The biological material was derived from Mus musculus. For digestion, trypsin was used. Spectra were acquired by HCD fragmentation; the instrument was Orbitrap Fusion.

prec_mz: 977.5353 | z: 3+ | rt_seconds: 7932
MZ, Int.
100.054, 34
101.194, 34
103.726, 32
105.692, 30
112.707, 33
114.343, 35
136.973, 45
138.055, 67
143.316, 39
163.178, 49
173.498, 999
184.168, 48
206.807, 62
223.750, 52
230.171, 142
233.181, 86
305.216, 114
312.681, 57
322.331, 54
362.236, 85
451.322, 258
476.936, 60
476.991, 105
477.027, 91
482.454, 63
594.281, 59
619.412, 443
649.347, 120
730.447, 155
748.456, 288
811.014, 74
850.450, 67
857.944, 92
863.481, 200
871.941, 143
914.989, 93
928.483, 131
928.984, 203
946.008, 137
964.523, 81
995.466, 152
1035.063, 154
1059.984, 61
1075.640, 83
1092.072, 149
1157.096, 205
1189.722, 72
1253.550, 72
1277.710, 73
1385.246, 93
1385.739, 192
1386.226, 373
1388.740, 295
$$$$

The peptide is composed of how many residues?
A total of 20 residues.

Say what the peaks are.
[(619.412, "y3"), (748.456, "y4"), (451.322, "y1"), (928.984, "b13++ isotope"), (863.481, "y5"), (730.447, "y4-H2O"), (995.466, "b8"), (1092.072, "b16++"), (871.941, "b12++"), (928.483, "b13++"), (649.347, "b4"), (305.216, "tag ion"), (362.236, "b1"), (1075.640, "y7"), (811.014, "y9++"), (1253.550, "b10")]

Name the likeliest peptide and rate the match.
[TMTpro]-GSAEGSSDEEGK[TMTpro]LVIDEPAK[TMTpro], confident

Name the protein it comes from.
Hepatoma-derived growth factor (Hdgf, P51859), residues 127 to 146.

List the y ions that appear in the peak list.
y1, y3, y4, y5, y7 and y9.

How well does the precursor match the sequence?
Error in ppm: +4.7 (calculated m/z 977.5307).